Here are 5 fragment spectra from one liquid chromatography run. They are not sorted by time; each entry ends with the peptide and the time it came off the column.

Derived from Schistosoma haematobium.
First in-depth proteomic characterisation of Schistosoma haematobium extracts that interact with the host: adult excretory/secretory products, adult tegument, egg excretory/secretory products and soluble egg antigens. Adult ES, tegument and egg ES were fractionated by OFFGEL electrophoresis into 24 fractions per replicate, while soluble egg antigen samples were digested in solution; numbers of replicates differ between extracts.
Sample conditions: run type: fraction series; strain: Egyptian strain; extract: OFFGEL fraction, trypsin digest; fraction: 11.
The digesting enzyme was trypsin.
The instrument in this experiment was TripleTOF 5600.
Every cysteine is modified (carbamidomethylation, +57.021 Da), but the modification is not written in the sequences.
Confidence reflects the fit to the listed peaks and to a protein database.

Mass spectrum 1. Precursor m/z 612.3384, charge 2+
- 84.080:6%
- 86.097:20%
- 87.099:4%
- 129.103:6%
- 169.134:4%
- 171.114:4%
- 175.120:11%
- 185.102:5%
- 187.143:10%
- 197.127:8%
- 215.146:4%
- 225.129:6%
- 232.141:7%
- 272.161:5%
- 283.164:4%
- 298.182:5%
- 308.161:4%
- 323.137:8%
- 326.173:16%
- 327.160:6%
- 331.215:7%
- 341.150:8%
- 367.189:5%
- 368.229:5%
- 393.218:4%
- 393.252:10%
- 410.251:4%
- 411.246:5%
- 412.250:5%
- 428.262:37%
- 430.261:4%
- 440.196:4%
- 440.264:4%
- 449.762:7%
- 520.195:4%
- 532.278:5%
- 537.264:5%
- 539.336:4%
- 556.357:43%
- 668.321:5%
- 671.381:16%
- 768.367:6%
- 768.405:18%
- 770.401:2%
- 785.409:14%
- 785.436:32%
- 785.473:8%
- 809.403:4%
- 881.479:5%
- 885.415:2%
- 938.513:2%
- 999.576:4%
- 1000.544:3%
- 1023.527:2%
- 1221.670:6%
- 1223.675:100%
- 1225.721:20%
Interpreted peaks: 84.080 [imm(K-NH3)], 86.097 [imm(L/I)], 87.099 [imm(L/I) M+1], 175.120 [y1], 197.127 [a2], 232.141 [y2], 298.182 [a3], 308.161 [b3-H2O], 326.173 [b3], 331.215 [y3], 393.218 [y7^2+], 410.251 [y4-H2O], 428.262 [y4], 449.762 [y8^2+], 539.336 [y5-NH3], 556.357 [y5], 668.321 [b6], 671.381 [y6], 768.405 [y7-NH3], 785.436 [y7], 881.479 [y8-NH3], 999.576 [y9], 1223.675 [precursor]
First choice: [-17.0265]-QITINDKPVGR
How sure: confident
RT: 25.1 min

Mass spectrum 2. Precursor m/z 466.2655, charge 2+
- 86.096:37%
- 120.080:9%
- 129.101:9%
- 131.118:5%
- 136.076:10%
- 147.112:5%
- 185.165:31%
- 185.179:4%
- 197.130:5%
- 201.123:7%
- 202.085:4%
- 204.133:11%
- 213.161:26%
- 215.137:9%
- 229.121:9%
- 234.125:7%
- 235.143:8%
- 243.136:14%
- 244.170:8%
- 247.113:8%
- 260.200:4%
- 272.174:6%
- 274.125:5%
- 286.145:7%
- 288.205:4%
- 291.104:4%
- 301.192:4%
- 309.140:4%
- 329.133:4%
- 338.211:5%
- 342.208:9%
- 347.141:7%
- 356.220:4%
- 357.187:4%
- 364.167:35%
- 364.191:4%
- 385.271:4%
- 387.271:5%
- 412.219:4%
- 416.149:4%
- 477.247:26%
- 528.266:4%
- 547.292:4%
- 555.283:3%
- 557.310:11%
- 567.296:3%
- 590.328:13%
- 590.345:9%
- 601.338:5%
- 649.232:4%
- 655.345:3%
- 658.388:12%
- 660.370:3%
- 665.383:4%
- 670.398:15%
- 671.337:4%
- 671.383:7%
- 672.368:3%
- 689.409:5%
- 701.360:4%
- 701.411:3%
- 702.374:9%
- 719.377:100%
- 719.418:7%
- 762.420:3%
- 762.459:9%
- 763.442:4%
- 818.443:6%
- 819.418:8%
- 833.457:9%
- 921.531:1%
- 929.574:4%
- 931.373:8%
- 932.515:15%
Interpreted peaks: 86.096 [imm(L/I)], 129.101 [y1-H2O], 147.112 [y1], 185.165 [a2], 204.133 [y2], 213.161 [b2], 215.137 [int. EL-CO], 243.136 [int. EL], 342.208 [b3], 347.141 [y3-NH3], 356.220 [int. ELL], 364.167 [y3], 477.247 [y4], 590.328 [y5], 701.360 [y6-H2O], 719.377 [y6], 818.443 [y7]
First choice: LVELLCGK
How sure: confident
RT: 27.3 min

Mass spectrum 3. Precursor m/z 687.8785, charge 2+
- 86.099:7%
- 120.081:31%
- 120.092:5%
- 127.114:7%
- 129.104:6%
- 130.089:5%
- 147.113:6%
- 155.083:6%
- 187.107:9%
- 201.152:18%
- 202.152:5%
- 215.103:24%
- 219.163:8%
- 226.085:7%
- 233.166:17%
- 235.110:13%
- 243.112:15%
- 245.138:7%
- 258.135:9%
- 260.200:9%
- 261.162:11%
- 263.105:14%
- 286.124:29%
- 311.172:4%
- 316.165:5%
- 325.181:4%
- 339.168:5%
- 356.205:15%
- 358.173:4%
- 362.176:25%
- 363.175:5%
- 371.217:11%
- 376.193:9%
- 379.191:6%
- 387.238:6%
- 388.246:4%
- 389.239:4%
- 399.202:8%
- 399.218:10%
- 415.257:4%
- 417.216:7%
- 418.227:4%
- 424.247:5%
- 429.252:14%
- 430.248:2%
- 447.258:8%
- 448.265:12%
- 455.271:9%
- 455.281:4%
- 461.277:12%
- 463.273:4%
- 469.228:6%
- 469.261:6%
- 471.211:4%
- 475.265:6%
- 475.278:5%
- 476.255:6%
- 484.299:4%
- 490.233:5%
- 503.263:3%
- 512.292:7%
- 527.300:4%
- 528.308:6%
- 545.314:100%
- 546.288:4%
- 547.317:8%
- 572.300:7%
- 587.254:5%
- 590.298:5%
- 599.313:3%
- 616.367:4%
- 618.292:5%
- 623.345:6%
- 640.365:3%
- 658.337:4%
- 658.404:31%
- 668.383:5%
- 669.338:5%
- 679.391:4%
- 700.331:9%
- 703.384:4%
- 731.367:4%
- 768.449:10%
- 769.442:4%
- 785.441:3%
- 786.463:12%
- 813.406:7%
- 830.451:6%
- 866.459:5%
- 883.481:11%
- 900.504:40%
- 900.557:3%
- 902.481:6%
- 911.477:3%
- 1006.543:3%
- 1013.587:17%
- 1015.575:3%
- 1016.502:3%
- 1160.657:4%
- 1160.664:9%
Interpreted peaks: 86.099 [imm(L/I)], 120.081 [imm(F)], 129.104 [y1-H2O], 130.089 [y1-NH3], 147.113 [y1], 155.083 [int. PG], 187.107 [a2], 215.103 [b2], 233.166 [int. FL-CO], 235.110 [int. DF-CO], 243.112 [int. NQ], 260.200 [y2], 261.162 [int. FL], 263.105 [int. DF], 286.124 [int. PGM], 362.176 [b3], 376.193 [int. DFL], 448.265 [y4], 475.265 [b4], 490.233 [int. DFLN], 503.263 [int. FLNQ], 545.314 [y5], 658.404 [y6], 700.331 [b6-NH3], 769.442 [y7-NH3], 786.463 [y7], 813.406 [b7-NH3], 830.451 [b7], 883.481 [y8-NH3], 900.504 [y8], 1013.587 [y9], 1160.657 [y10]
First choice: VDFLNQLPGMLK
How sure: confident
RT: 41.4 min

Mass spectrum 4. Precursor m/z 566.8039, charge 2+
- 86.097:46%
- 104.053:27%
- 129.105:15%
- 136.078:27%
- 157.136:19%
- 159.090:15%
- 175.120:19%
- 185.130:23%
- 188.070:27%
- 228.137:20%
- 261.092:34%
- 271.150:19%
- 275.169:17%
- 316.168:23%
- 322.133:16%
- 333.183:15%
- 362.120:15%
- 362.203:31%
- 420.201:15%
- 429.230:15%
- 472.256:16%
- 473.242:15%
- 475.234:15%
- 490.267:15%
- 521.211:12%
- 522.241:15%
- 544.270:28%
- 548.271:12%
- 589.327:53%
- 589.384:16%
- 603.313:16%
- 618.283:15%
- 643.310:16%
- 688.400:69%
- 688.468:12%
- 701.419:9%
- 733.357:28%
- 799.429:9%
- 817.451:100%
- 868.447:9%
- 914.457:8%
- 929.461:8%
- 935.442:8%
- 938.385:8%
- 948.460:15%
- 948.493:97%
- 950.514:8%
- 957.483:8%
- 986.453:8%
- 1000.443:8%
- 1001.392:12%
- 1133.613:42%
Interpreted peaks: 86.097 [imm(L/I)], 104.053 [imm(M)], 157.136 [a2], 185.130 [b2], 261.092 [int. ME], 275.169 [y3], 316.168 [b3], 362.203 [y4], 472.256 [y5-H2O], 473.242 [y5-NH3], 490.267 [y5], 544.270 [b5], 589.327 [y6], 688.400 [y7], 799.429 [y8-H2O], 817.451 [y8], 948.493 [y9]
First choice: ALMEVVQSGAK
How sure: confident
RT: 24.4 min

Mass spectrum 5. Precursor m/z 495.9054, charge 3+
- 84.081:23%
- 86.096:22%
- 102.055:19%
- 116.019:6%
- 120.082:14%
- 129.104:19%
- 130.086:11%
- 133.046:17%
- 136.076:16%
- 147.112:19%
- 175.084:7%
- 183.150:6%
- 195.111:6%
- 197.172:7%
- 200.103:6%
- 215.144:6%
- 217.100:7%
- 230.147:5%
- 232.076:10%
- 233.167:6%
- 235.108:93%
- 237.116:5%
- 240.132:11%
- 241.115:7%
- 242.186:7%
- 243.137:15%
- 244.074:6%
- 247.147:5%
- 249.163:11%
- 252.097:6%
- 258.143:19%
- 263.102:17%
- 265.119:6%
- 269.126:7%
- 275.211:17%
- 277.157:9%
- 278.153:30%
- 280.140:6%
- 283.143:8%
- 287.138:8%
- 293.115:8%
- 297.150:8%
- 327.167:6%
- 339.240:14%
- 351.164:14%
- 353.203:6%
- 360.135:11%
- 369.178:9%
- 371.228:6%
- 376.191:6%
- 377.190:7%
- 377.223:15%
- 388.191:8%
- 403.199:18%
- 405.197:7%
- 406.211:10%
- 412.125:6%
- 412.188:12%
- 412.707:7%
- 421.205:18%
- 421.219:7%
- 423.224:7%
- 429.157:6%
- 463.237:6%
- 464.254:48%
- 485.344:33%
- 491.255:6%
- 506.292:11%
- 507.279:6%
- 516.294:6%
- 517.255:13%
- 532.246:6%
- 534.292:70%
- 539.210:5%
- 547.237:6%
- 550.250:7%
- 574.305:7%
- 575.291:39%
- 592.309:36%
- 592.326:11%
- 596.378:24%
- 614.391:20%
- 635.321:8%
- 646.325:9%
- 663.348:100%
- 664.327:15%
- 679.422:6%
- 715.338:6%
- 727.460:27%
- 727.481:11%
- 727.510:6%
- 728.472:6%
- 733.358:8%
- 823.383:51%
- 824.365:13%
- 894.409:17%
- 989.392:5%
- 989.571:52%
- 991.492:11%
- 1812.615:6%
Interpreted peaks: 84.081 [imm(K-NH3)], 86.096 [imm(L/I)], 102.055 [imm(E)], 129.104 [y1-H2O], 130.086 [y1-NH3], 136.076 [imm(Y)], 147.112 [y1], 230.147 [a2], 240.132 [b2-H2O], 241.115 [b2-NH3], 258.143 [b2], 278.153 [y2], 360.135 [int. CAQ], 377.223 [y3], 403.199 [b3-H2O], 412.188 [b6^2+], 421.205 [b3], 464.254 [y4], 534.292 [b4], 574.305 [y5-H2O], 575.291 [y5-NH3], 592.309 [y5], 646.325 [y6-NH3], 663.348 [b5], 823.383 [y7], 894.409 [b7]
First choice: KEYLECAQSVMK
How sure: confident
RT: 24.9 min